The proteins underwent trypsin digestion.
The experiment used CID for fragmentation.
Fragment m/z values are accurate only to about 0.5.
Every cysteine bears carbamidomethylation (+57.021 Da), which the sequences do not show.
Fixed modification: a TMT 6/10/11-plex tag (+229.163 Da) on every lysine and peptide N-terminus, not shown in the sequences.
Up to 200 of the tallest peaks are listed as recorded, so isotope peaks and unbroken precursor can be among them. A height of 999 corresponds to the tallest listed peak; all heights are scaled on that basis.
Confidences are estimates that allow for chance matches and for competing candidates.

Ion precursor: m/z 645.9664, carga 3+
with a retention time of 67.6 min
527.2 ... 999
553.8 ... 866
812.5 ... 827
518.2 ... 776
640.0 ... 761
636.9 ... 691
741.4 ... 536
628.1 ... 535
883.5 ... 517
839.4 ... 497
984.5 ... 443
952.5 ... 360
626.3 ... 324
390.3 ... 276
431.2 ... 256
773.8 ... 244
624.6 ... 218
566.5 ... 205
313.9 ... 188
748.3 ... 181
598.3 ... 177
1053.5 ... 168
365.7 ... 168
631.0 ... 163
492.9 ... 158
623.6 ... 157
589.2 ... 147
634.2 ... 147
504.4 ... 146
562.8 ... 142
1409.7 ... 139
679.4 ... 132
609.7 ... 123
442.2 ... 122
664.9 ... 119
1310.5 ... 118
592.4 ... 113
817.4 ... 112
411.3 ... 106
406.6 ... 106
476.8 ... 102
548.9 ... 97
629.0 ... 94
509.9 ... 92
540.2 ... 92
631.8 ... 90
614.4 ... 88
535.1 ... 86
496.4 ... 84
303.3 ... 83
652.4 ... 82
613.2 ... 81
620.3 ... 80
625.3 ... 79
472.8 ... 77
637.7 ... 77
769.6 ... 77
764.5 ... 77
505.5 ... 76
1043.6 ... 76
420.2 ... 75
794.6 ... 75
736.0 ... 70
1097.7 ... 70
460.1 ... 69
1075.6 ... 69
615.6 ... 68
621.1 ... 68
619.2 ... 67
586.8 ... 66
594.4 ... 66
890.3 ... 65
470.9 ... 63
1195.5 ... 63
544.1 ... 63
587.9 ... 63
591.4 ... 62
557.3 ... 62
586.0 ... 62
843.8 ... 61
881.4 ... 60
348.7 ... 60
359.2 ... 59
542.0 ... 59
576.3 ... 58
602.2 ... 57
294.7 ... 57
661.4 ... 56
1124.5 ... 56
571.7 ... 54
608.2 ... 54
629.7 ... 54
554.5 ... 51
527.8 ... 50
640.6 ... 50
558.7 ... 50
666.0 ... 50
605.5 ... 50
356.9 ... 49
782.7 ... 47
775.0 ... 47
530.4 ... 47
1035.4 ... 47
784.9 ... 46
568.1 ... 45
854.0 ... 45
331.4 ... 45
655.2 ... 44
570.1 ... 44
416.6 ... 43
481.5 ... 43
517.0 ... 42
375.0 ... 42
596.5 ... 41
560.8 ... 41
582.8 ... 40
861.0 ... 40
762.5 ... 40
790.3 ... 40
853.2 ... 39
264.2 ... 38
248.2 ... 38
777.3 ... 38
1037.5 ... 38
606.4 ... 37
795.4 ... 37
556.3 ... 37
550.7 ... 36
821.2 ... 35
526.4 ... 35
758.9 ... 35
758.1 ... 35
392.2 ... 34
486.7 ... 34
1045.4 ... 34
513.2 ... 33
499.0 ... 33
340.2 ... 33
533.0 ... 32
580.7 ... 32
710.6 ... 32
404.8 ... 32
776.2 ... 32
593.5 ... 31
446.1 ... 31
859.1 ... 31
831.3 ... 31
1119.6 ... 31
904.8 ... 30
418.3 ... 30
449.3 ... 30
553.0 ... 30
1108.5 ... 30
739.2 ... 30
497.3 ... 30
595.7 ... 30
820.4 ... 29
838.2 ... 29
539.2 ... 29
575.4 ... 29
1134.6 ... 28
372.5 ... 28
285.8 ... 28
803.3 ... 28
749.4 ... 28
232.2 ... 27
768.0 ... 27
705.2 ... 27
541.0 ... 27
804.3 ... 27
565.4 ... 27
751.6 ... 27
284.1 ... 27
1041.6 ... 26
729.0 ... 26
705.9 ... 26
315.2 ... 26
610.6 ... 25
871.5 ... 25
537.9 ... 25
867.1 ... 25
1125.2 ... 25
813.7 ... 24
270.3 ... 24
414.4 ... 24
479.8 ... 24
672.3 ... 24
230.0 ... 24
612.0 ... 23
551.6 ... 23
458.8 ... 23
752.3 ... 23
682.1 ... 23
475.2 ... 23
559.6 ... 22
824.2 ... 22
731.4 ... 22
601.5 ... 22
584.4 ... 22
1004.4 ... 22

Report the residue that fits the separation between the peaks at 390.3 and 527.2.
The separation is 136.9, consistent with histidine (H) at residue mass 137.1.

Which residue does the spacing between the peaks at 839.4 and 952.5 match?
Between the peaks lies a gap of 113.1, matching leucine or isoleucine (L/I), for which the residue mass is 113.1.

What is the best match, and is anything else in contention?
DSCSCLTAADVHSAGR (confident, 99%)

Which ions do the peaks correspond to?
527.2 → y5
553.8 → b8-H2O²⁺
812.5 → y8
640.0 → precursor-H2O³⁺
741.4 → y7
883.5 → y9
839.4 → b5
984.5 → y10
952.5 → b6
626.3 → y6
390.3 → y4
773.8 → b12²⁺
313.9 → y6²⁺
598.3 → b9²⁺
1053.5 → b7
492.9 → y10²⁺
562.8 → b8²⁺
1409.7 → b11
679.4 → b4
442.2 → y9²⁺
1310.5 → b10
592.4 → b3
817.4 → b13²⁺
406.6 → y8²⁺
476.8 → b6²⁺
303.3 → y3
620.3 → y12-H2O²⁺
1097.7 → y11
1195.5 → b9
1124.5 → b8
593.5 → b3 M+1
232.2 → y2
813.7 → y8 M+1

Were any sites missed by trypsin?
None.

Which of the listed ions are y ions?
y2, y3, y4, y5, y6, y7, y8, y9, y10 and y11.

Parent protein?
Tyrosine-protein kinase receptor UFO (Axl, Q00993), residues 844 to 859.

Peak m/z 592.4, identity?
The signal at m/z 592.4 is annotated b3: the first 3 residues (DSC), charge 1+.